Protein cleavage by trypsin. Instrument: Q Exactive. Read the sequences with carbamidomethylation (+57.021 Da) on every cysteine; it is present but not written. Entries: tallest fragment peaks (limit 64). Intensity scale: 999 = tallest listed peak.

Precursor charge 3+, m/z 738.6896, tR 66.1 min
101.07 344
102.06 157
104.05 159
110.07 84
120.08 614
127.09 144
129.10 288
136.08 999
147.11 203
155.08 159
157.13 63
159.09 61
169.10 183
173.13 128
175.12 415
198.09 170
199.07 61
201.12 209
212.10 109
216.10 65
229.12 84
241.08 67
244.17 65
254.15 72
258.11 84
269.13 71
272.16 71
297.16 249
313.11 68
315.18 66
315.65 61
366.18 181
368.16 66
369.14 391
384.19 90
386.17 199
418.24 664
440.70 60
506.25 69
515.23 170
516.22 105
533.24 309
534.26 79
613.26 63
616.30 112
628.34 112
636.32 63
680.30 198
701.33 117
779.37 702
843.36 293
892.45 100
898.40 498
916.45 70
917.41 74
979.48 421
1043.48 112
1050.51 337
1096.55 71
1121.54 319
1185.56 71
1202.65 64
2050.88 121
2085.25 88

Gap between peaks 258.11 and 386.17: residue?
The gap is 128.06, which matches glutamine (Q), residue mass 128.06.

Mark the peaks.
175.12 -> y1 +R, 418.24 -> y4 +SGV, 680.30 -> y6 +M(+15.99)D, 1043.48 -> y9 +SLY, 1185.56 -> y11 +AA, 258.11 -> b2 +QE, 386.17 -> b3 +Q, 701.33 -> b6 +FPA, 616.30 -> y6-CH4SO, 779.37 -> y7-CH4SO, 892.45 -> y8-CH4SO, 979.48 -> y9-CH4SO, 241.08 -> b2-NH3, 368.16 -> b3-H2O, 369.14 -> b3-NH3, 515.23 -> b4-H2O, 613.26 -> b5-NH3, 898.40 -> b8-H2O, 101.07 -> a1, 169.10 -> int PA, 173.13 -> int SL-CO, 198.09 -> int QS-H2O, 201.12 -> int SL, 216.10 -> int QS, 254.15 -> int SLA-H2O, 272.16 -> int SLA, 297.16 -> int PAQ, 384.19 -> int PAQS, 102.06 -> imm(E), 104.05 -> imm(M), 120.08 -> imm(F), 136.08 -> imm(Y)

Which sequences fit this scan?
QEQFPAQSLAASLYM(+15.99)DSGVR
Match confidence: 0.99
Not ruled out: n/a

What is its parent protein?
Tyrosine phenol-lyase (tpl, A0A0B7GY79, Treponema phagedenis), residues 364 to 383.